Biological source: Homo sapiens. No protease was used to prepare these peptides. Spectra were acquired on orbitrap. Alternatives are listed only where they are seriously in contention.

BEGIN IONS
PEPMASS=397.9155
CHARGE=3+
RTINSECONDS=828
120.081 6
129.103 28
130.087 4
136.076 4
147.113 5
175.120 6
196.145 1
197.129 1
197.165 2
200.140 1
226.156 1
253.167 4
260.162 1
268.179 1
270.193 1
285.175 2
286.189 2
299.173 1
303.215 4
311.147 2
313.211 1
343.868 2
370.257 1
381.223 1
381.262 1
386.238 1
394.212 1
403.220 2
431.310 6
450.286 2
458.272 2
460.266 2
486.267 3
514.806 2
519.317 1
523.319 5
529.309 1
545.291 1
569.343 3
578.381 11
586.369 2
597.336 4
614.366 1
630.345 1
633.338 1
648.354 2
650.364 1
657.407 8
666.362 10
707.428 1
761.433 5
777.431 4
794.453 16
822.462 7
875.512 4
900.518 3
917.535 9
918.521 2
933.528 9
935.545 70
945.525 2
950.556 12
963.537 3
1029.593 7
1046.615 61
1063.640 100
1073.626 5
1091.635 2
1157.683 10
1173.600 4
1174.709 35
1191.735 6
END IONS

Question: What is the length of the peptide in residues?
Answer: Residue count: 9.

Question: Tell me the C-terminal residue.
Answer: Lysine, i.e. K.

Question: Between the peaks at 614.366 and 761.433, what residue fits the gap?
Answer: A difference of 147.067 is observed; it matches phenylalanine (F), residue mass 147.068.

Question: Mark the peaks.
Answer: y1 147.113, y2 303.215, y3 431.310, y4 578.381, y5 707.428, y6 794.453, y7 950.556, y8 1063.640, b5 614.366, b6 761.433, b6^2 381.223, b8^2 523.319, y1-H2O 129.103, y1-NH3 130.087, y2-NH3 286.189, y6-NH3 777.431, y7-NH3 933.528, y8-NH3 1046.615, b3-NH3 381.262, b5-NH3 597.336, b5-NH3^2 299.173, b8-NH3^2 514.806, a5 586.369, prec 1191.735, internal IR 270.193, internal IRSE 486.267, F immonium 120.081

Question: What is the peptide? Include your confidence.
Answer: KIRSEFKRK
Certainty: firm
Could also be: none close

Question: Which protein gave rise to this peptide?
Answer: Annexin A2 (ANXA2, P07355), residues 302 to 310; it is shared, with other genes numbering 1.

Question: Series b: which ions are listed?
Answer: b5, b6 and b8.